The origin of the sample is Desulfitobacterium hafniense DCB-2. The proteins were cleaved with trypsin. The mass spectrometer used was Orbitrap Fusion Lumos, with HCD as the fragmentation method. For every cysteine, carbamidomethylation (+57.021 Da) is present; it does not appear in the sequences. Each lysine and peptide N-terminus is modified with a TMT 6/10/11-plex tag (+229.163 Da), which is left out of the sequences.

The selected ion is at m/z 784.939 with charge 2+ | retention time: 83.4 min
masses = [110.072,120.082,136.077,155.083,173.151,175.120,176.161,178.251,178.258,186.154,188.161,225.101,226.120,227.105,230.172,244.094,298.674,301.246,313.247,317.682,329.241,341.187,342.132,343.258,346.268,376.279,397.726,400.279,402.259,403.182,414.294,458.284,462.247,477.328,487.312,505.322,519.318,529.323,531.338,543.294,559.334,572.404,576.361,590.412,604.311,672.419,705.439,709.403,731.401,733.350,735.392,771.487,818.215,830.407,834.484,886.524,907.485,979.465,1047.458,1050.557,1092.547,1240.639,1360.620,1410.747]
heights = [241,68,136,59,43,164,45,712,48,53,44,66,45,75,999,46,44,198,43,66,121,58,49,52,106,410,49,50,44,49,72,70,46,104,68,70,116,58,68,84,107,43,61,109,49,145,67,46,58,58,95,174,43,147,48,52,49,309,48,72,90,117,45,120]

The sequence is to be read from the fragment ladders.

A neutral mass of 1567.863 Da follows from the precursor at m/z 784.939 with charge 2+.

y ladder from the C-terminus, baseline water + proton = 19.018:
y1 376.279: +357.261 = K(+229.16)
y2 477.328: +101.049 = T
y3 590.412: +113.084 = L/I
y4 705.439: +115.027 = D
y5 834.484: +129.045 = E
y7 1050.557: +216.073 = a gap, perhaps D + T, or E + S
y8 1240.639: +190.082 = W(+3.99)
Taking the last y ion from MH+ leaves 328.23 = V with the terminal +229.16

b ladder as read from the N-terminus, with a proton (1.007) as the base:
b1 329.241: +328.234 = V with the terminal +229.16
b2 519.318: +190.077 = W(+3.99)
b4 735.392: +216.074 = a gap, perhaps D + T, or E + S
b6 979.465: +244.073 = a gap, perhaps D + E, or M(+15.99) + P
b7 1092.547: +113.082 = L/I
Last b -> MH+ - H2O (whole peptide): 458.31 = a gap, perhaps K(+229.16) + T

That gives VW[+3.9949][gap 216.074]EDLTK; these steps do not settle the rest. I and L are not distinguished.

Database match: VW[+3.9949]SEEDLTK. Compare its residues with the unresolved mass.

216.074: SE, 216.075 by calculation
Whole peptide: calculated 1567.850 Da, measured 1567.863.

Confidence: highly likely
What each peak is:
- 376.279: y1 +K
- 477.328: y2 +T
- 590.412: y3 +L
- 705.439: y4 +D
- 834.484: y5 +E
- 1050.557: y7 +SE
- 1240.639: y8 +W[+3.9949]
- 329.241: b1 +V
- 519.318: b2 +W[+3.9949]
- 735.392: b4 +SE
- 979.465: b6 +ED
- 1092.547: b7 +L
- 572.404: y3-H2O
- 301.246: a1
- 230.172: cleaved tag